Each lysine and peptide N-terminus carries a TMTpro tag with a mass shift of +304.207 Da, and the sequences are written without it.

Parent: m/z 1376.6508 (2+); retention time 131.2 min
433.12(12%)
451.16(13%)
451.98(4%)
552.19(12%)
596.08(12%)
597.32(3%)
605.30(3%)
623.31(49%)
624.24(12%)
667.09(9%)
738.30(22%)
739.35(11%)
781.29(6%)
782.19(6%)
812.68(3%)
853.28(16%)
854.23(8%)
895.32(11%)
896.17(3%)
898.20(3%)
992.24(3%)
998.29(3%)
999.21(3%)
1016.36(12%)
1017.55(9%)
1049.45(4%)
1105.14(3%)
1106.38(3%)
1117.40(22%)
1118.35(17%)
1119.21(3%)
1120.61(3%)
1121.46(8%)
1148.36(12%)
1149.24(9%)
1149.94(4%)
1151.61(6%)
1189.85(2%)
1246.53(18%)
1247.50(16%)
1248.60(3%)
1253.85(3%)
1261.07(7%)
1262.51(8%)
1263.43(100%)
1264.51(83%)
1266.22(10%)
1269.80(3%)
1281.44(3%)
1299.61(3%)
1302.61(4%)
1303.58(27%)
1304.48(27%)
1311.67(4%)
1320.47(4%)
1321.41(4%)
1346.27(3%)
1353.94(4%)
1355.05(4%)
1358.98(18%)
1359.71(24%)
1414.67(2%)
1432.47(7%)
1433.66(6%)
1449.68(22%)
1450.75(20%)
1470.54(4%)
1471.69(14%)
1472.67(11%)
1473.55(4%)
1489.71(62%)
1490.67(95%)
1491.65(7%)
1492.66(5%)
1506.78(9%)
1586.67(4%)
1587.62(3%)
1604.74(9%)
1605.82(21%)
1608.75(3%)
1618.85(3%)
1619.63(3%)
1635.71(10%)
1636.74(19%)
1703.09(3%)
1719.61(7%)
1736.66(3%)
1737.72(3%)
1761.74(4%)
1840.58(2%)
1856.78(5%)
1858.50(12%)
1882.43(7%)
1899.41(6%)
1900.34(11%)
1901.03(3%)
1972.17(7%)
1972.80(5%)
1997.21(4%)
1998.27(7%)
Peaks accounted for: 451.16 -> y1, 552.19 -> y2, 623.31 -> y3, 738.30 -> y4, 853.28 -> y5, 1016.36 -> y6, 1117.40 -> y7, 1303.58 -> y8, 1489.71 -> y10, 1604.74 -> y11, 433.12 -> b1, 596.08 -> b2, 667.09 -> b3, 781.29 -> b4, 992.24 -> b6, 1049.45 -> b7, 1148.36 -> b8, 1263.43 -> b9, 1320.47 -> b10, 1635.71 -> b12, 1736.66 -> b13, 605.30 -> y3-H2O, 998.29 -> y6-H2O, 1586.67 -> y11-H2O, 1856.78 -> y14-H2O, 1302.61 -> b10-H2O, 1719.61 -> b13-NH3, 451.98 -> y1 M+1, 624.24 -> y3 M+1, 739.35 -> y4 M+1, 854.23 -> y5 M+1, 1017.55 -> y6 M+1, 1118.35 -> y7 M+1, 1149.24 -> b8 M+1, 1264.51 -> b9 M+1, 1304.48 -> y8 M+1, 1321.41 -> b10 M+1, 1737.72 -> b13 M+1
Best candidate: QYAND(-18.01)NGVDGEWTYDDATK
How sure: likely

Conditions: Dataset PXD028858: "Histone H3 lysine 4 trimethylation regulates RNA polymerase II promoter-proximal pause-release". Sampled organism(s): Mus musculus. Sample conditions: strain: E14 embryonic stem cells, DPY30-mAID; material: cells; extract: immunoprecipitate; mixed conditions: vehicle (DMSO) 0 h and auxin 8 h; anti-RNA polymerase II and IgG control pull-downs. Enzyme used for proteolysis: trypsin. Spectra from Orbitrap Fusion Lumos, fragmentation method CID. The fragment scans are low resolution (about ±0.5 m/z).